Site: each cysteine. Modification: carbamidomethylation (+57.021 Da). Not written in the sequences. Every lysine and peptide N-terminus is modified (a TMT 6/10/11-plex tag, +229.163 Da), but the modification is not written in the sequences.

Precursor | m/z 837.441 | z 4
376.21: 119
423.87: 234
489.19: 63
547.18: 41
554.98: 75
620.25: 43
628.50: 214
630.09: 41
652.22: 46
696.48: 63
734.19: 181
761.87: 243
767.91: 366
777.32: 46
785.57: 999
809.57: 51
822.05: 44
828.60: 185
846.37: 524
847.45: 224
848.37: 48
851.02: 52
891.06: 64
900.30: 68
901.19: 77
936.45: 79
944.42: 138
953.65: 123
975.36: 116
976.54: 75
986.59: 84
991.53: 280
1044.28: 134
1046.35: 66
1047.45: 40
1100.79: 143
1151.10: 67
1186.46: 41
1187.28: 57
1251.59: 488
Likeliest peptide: GETHQGVGLFPSNFVTADLTAEPEMIK (0.99)
PTMs: only the fixed ones; Calculated mass: 3345.7321 Da; Explained intensity: 48%; Bonds covered: 14 of 26; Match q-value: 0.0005; Protein match: Signal transducing adapter molecule 1 (Stam, P70297); Location: 250-276; Organism: Mus musculus; Order taken from the database: G1-T3, H4-L9, P11-N13, T16-A17, P23-E24, M25-I26
Interpreted peaks:
846.37 y5
1251.59 b22²⁺
423.87 y5²⁺
847.45 y5 13C
628.50 b10²⁺
1100.79 b19²⁺
944.42 y24³⁺
1044.28 b18²⁺
376.21 y1
975.36 y6
986.59 b17²⁺
554.98 b9²⁺
976.54 y6 13C
900.30 b15²⁺
1151.10 b20²⁺
851.02 b14²⁺
777.32 b13²⁺
620.25 y3
1186.46 b21²⁺

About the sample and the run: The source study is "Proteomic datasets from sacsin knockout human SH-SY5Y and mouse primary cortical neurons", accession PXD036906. Sample source (organism): Mus musculus. Digestion protease: trypsin. Fragmentation technique: CID. MS2 resolution: low (0.5 m/z tolerance).